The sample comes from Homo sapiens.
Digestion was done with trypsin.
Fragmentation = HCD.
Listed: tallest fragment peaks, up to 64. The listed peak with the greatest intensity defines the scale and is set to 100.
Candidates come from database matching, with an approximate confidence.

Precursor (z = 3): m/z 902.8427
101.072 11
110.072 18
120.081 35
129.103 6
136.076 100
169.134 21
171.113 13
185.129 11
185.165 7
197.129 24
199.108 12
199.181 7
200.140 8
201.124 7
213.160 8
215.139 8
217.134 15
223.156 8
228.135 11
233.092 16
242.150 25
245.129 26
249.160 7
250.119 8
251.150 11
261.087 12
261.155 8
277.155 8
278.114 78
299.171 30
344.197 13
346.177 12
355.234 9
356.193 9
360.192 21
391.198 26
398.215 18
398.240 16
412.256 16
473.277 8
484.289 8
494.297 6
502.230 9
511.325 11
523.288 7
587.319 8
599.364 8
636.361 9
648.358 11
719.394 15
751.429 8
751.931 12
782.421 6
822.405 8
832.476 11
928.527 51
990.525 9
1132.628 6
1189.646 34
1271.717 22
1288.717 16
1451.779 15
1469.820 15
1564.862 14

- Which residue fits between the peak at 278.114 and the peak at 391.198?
  Spacing 113.084 -> leucine or isoleucine (L/I), residue mass 113.084.

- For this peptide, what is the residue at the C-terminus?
  K, that is, lysine.

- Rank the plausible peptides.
  YNLQLINALVLYVGTQAIAHIHNK
Confidence in the match: high, 99%

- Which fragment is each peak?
  - imm(Q), 101.072
- imm(H), 110.072
- y1-H2O, 129.103
- imm(Y), 136.076
- internal-AL, 185.129
- internal-LV-CO, 185.165
- internal-NL-CO, 200.140
- internal-LV, 213.160
- internal-HI-CO, 223.156
- internal-NL, 228.135
- internal-LQ, 242.150
- internal-LY-CO, 249.160
- a2, 250.119
- internal-HI, 251.150
- b2-NH3, 261.087
- y2, 261.155
- internal-LY, 277.155
- b2, 278.114
- internal-INA, 299.171
- internal-LQL, 355.234
- internal-NLQ, 356.193
- b3, 391.198
- y3, 398.215
- internal-NALV, 398.240
- internal-LINA, 412.256
- b4-NH3, 502.230
- y5, 648.358
- y6, 719.394
- y7, 832.476
- y10, 1132.628
- y11, 1189.646
- y12, 1288.717
- y13, 1451.779
- y14, 1564.862

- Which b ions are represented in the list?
  b2 and b3.

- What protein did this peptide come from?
  CCR4-NOT transcription complex subunit 1 (CNOT1, A5YKK6), residues 2210 to 2233.

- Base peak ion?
  The peak at m/z 136.076 is assigned to imm(Y), which represents the immonium ion of tyrosine.